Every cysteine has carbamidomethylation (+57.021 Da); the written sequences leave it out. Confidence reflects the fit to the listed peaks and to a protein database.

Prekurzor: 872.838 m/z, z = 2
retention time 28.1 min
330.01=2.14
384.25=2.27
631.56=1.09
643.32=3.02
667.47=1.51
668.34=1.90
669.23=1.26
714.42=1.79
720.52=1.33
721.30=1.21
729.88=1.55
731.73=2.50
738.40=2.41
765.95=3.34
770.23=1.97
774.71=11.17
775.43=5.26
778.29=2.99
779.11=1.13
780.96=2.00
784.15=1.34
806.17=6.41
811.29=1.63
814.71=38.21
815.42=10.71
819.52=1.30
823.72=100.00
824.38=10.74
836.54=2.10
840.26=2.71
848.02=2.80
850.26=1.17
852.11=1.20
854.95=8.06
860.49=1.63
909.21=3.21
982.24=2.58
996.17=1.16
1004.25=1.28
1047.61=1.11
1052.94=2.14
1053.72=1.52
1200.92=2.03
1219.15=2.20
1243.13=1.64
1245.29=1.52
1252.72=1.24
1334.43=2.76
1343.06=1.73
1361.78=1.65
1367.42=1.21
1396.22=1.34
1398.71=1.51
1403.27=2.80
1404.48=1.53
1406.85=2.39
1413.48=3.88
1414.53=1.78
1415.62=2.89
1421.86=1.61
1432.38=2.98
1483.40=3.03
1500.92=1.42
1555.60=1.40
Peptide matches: {"SPQPVCS[Phospho]PAGSDGT[Phospho]PK": "65%", "SPQPVCS[Phospho]PAGS[Phospho]DGTPK": "30%"}
The doubt is over which residue is modified.
Protein: Nipped-B-like protein (Nipbl, Q6KCD5); Taxon: Mus musculus; Neutral mass: 1743.661 Da
Assignments, assuming the first:
330.01=2.14 "none"
384.25=2.27 "y4-H3PO4"
631.56=1.09 "none"
643.32=3.02 "y7-H3PO4"
667.47=1.51 "none"
668.34=1.90 "none"
669.23=1.26 "none"
714.42=1.79 "y8-H3PO4"
720.52=1.33 "none"
721.30=1.21 "none"
729.88=1.55 "none"
731.73=2.50 "y14-H3PO4²⁺"
738.40=2.41 "b7-H3PO4"
765.95=3.34 "none"
770.23=1.97 "none"
774.71=11.17 "none"
775.43=5.26 "none"
778.29=2.99 "none"
779.11=1.13 "none"
780.96=2.00 "none"
784.15=1.34 "none"
806.17=6.41 "none"
811.29=1.63 "none"
814.71=38.21 "none"
815.42=10.71 "none"
819.52=1.30 "none"
823.72=100.00 "precursor-H3PO4²⁺"
824.38=10.74 "none"
836.54=2.10 "b7"
840.26=2.71 "none"
848.02=2.80 "none"
850.26=1.17 "none"
852.11=1.20 "none"
854.95=8.06 "none"
860.49=1.63 "none"
909.21=3.21 "y9"
982.24=2.58 "none"
996.17=1.16 "none"
1004.25=1.28 "none"
1047.61=1.11 "none"
1052.94=2.14 "none"
1053.72=1.52 "none"
1200.92=2.03 "none"
1219.15=2.20 "none"
1243.13=1.64 "none"
1245.29=1.52 "none"
1252.72=1.24 "none"
1334.43=2.76 "y13-H3PO4"
1343.06=1.73 "none"
1361.78=1.65 "none"
1367.42=1.21 "none"
1396.22=1.34 "none"
1398.71=1.51 "none"
1403.27=2.80 "none"
1404.48=1.53 "none"
1406.85=2.39 "none"
1413.48=3.88 "none"
1414.53=1.78 "none"
1415.62=2.89 "y13-NH3"
1421.86=1.61 "none"
1432.38=2.98 "y13"
1483.40=3.03 "b14-H2O"
1500.92=1.42 "none"
1555.60=1.40 "none"

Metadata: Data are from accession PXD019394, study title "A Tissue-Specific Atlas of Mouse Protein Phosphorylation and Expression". Derived from Mus musculus. The sample: run type: fraction series; material: testis; extract: phosphopeptides, SCX-IMAC enrichment; fraction: 2. Protease used: trypsin. Instrument: LTQ Orbitrap (fragmentation by CID). The fragment scans are low resolution (about ±0.5 m/z).